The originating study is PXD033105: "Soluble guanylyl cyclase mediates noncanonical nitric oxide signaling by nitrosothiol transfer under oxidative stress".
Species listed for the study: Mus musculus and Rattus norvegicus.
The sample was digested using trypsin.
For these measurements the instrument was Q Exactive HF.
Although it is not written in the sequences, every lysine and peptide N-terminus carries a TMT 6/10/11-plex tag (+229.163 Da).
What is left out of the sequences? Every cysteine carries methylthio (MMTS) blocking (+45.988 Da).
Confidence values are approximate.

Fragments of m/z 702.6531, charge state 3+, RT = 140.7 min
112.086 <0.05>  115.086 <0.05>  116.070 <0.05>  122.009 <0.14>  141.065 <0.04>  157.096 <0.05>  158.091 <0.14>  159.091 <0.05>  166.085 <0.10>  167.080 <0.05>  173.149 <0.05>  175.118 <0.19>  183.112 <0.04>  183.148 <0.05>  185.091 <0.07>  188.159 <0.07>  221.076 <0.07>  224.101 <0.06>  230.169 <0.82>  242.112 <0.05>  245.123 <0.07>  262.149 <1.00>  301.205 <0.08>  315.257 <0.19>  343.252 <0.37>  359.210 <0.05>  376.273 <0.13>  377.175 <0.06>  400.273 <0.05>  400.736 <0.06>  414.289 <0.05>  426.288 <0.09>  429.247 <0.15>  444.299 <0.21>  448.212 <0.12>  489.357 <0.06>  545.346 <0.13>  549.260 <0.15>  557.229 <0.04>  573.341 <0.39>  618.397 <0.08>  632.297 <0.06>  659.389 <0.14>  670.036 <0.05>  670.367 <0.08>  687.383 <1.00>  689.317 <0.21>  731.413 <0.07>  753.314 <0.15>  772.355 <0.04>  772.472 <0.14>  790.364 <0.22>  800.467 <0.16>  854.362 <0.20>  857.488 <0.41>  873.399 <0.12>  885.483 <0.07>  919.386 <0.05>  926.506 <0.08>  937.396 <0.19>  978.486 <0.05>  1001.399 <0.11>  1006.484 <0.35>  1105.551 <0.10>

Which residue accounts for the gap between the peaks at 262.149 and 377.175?
Here the gap is 115.026, a match for aspartate (D) with its residue mass of 115.027.

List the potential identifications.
{"ITENIGCVM(ox)TGM(ox)TADSR": "99%"}

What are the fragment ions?
  262.15 y2
  687.38 b4
  230.17 whole tag
  857.49 b6
  573.34 b3
  343.25 b1
  1006.48 b7
  790.36 y8-CH4SO
  689.32 y7-CH4SO
  444.30 b2
  854.36 y8
  315.26 a1
  175.12 y1
  937.40 y9-CH4SO
  800.47 b5
  753.31 y7
  549.26 y5
  772.47 a5
  659.39 a4
  158.09 y1-NH3
  545.35 a3
  448.21 y4
  1001.40 y9
  1105.55 b8
  426.29 b2-H2O
  245.12 y2-NH3
  632.30 y6-CH4SO
  377.18 y3
  112.09 imm(R-NH3)
  978.49 a7

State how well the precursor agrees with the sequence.
Calculated m/z 702.6561 implies an error of -4.2 ppm.

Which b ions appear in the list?
b1, b2, b3, b4, b5, b6, b7 and b8.

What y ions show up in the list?
y1, y2, y3, y4, y5, y7, y8 and y9.